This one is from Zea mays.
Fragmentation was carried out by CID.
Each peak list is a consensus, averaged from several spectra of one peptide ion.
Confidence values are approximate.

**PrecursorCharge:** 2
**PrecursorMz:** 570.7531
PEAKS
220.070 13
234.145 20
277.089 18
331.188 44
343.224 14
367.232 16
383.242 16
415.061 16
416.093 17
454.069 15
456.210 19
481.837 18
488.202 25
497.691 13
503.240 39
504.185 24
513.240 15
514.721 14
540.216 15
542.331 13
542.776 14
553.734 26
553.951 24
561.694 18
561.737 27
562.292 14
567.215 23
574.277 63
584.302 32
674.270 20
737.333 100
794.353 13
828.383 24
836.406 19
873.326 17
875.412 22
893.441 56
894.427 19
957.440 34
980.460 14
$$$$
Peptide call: C(cam)SGVYAGDPSK
Conf.: 0.99
Next best: nothing close
PTMs: carbamidomethylation on C1; Elemental formula: C47H73N13O18S; Matched intensity: 47%; Bonds covered: 8 of 10
Peak labels:
ion	m/z
y2	234.15
y3	331.19
y5	503.24
y6	574.28
y7	737.33
y8	836.41
y9	893.44
y10	980.46
b5	567.22
y9-H2O	875.41
a2	220.07
a3	277.09
precursor-H2O^2	561.74